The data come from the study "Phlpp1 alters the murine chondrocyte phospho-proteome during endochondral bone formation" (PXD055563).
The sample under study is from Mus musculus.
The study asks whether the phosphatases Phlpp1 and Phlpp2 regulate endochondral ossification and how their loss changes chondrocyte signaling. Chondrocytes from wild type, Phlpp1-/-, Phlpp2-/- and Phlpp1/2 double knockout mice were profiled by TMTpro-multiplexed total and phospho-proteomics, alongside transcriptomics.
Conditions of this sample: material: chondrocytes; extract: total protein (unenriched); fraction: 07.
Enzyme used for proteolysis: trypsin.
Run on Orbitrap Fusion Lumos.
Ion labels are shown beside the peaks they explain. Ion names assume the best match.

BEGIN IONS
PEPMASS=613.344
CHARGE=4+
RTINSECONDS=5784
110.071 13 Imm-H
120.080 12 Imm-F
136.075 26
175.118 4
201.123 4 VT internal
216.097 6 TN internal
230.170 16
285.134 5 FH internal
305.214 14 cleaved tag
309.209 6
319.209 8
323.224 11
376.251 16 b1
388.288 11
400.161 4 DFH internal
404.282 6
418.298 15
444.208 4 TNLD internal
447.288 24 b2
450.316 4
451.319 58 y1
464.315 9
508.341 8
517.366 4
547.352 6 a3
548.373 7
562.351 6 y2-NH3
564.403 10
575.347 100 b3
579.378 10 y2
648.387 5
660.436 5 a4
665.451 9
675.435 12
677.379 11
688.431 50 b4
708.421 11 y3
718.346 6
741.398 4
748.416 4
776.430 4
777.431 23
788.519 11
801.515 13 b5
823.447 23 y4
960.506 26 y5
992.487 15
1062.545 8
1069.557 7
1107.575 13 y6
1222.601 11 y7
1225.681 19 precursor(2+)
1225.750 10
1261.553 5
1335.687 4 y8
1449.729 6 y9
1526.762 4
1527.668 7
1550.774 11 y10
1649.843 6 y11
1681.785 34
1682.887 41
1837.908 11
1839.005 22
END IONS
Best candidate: (tmtpro)-AAQILVTNLDFHDEQK(tmtpro)
Match probability: 99%
PTMs: a TMTpro tag on the N-terminus and a TMTpro tag on K16 | Formula: C97[13C]14H178N24[15N]4O33 | Calculated monoisotopic mass: 2449.3462 Da | Matched intensity: 54% | Cleavages seen: 15 of 15 | From protein: Delta-1-pyrroline-5-carboxylate synthase (Aldh18a1, Q9Z110) | Protein's organism: Mus musculus | Residues whose order the peaks leave open: none